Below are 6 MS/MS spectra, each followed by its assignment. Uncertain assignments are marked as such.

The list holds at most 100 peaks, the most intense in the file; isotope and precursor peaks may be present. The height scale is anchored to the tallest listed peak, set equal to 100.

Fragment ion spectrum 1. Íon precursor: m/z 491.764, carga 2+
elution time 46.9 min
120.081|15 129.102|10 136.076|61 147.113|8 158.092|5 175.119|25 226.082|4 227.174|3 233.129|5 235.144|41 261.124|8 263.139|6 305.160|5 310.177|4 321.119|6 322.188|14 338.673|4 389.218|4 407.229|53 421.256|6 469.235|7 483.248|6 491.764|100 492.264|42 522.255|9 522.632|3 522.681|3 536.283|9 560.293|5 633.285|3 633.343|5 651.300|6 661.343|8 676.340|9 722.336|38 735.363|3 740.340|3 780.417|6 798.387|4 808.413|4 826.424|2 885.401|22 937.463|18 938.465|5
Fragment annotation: no ion series assigned
Proposed sequence: unidentified

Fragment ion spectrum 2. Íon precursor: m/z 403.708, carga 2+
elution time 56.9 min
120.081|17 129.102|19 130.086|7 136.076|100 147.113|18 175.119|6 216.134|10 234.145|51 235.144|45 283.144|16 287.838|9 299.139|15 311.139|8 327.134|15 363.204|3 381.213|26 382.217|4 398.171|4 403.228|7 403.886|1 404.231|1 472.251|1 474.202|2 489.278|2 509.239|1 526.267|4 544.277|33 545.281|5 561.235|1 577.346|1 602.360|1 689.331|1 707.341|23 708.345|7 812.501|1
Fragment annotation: no ion series assigned
Proposed sequence: unassigned

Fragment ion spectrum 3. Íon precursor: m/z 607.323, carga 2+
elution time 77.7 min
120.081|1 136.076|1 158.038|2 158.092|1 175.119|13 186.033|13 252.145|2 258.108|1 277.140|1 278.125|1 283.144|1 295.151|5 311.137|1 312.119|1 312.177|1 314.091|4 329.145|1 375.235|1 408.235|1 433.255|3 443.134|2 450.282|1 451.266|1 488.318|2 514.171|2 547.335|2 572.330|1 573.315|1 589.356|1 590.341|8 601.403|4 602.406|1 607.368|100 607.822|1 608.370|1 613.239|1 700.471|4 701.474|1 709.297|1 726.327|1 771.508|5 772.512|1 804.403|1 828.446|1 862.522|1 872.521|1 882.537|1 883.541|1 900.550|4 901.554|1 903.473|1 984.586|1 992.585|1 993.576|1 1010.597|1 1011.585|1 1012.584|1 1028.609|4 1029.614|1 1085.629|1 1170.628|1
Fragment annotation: no ion series assigned
Proposed sequence: no confident match

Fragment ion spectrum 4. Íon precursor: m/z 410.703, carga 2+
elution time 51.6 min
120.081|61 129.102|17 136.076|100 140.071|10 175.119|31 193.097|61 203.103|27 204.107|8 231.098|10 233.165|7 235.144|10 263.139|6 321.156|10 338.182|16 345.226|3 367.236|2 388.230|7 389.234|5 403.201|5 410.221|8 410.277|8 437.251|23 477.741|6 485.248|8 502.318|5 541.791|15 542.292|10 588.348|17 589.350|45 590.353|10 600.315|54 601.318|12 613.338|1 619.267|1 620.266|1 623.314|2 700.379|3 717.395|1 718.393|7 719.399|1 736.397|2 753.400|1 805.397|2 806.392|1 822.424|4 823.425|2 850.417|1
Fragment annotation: no ion series assigned
Proposed sequence: unidentified

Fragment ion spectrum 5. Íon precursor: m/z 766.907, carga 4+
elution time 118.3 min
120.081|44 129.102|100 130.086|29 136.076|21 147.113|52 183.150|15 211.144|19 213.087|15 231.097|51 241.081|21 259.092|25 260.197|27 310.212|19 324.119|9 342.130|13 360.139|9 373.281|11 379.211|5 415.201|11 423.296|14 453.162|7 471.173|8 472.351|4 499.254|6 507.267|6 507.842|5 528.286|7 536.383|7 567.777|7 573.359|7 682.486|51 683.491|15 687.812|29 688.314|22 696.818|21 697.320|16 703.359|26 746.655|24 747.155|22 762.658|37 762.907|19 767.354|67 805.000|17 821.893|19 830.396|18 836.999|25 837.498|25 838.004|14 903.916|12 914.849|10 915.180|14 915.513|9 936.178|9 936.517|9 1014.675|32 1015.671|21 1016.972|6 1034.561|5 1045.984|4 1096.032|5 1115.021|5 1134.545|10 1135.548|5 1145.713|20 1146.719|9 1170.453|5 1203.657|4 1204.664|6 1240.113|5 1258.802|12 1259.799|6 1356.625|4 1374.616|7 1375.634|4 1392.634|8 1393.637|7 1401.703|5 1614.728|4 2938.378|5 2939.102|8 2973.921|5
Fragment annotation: 147.113: y1 +K | 260.197: y2 +L | 373.281: y3 +L | 472.351: y4 +V | 682.486: y6 +PL | 1014.675: y9 +GFK | 507.842: y9^2 | 1145.713: y10 +M | 573.359: y10^2 | 1258.802: y11 +L | 836.999: y15^2 | 936.178: y24^3 | 259.092: b2 +EE | 360.139: b3 +T | 1392.634: b11 | 696.818: b11^2 | 830.396: b14^2 +PGL | 903.916: b15^2 +M[Oxidation] | 129.102: y1-H2O | 130.086: y1-NH3 | 805.000: y15-CH4SO^2 | 241.081: b2-H2O | 342.130: b3-H2O | 471.173: b4-H2O | 499.254: b8-H2O^2 | 1374.616: b11-H2O | 687.812: b11-H2O^2 | 1016.972: b17-H2O^2 | 1045.984: b18-NH3^2 | 231.097: a2 | 762.658: parent-NH3^4 | 183.150: int. PL-CO | 211.144: int. PL | 213.087: int. DP | 310.212: int. PLV | 415.201: int. PGLM[Oxidation] | 423.296: int. PLVL | 528.286: int. PGLM[Oxidation]L | 536.383: int. PLVLL | 120.081: imm F | 683.491: y6 isotope | 688.314: b11-H2O^2 isotope | 697.320: b11^2 isotope | 762.907: parent-NH3^4 isotope | 837.498: y15^2 isotope | 838.004: y15^2 2nd isotope | 936.517: y24^3 isotope | 1015.671: y9 isotope | 1146.719: y10 isotope | 1259.799: y11 isotope | 1393.637: b11 isotope
Proposed sequence: EETEELKRFDDPGLM[Oxidation]LMGFKPLVLLK (prob. 0.90)

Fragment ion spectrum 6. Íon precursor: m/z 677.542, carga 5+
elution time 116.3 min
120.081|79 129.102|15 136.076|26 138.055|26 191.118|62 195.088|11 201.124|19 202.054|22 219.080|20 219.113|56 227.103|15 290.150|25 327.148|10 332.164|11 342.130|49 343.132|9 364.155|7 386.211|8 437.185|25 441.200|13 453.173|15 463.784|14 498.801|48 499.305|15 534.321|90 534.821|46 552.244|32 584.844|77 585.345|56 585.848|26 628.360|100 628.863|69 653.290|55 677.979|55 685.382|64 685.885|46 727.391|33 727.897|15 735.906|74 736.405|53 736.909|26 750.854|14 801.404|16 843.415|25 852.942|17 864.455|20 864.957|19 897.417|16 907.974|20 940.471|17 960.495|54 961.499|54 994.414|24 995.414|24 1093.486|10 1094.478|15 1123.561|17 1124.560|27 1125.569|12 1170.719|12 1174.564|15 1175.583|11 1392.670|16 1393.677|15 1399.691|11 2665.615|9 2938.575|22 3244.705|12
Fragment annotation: 498.801: y9^2 | 534.321: y10^2 +A | 584.844: y11^2 +T | 628.360: y12^2 +S | 685.382: y13^2 +N | 735.906: y14^2 +T | 852.942: y16^2 +SM[Oxidation] | 219.113: b2 +AF | 290.150: b3 +A | 437.185: b4 +M[Oxidation] | 1392.670: b12 | 727.391: y14-NH3^2 | 1174.564: y22-NH3^2 | 191.118: a2 | 201.124: int. IS | 219.080: int. AM[Oxidation] | 332.164: int. AM[Oxidation]I | 120.081: imm F | 499.305: y9^2 isotope | 534.821: y10^2 isotope | 585.345: y11^2 isotope | 585.848: y11^2 2nd isotope | 628.863: y12^2 isotope | 685.885: y13^2 isotope | 727.897: y14-NH3^2 isotope | 736.405: y14^2 isotope | 736.909: y14^2 2nd isotope | 1393.677: b12 isotope
Proposed sequence: AFAM[Oxidation]IIDKLEEDISSSM[Oxidation]TNSTAASRPPVTLR (prob. 0.90)

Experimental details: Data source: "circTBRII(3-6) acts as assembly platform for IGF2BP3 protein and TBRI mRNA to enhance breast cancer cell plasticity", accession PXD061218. Biological source: Homo sapiens. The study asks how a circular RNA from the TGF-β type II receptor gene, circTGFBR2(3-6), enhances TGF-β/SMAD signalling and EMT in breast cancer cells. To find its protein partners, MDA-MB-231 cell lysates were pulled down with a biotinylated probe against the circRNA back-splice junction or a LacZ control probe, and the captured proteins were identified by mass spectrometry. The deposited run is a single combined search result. Recorded for this sample: strain: MDA-MB-231; material: cell lysate; extract: RNA pull-down with biotinylated antisense probe, on-bead tryptic digest. For digestion, trypsin was used. The instrument was Orbitrap Exploris 480, and the fragmentation method was HCD.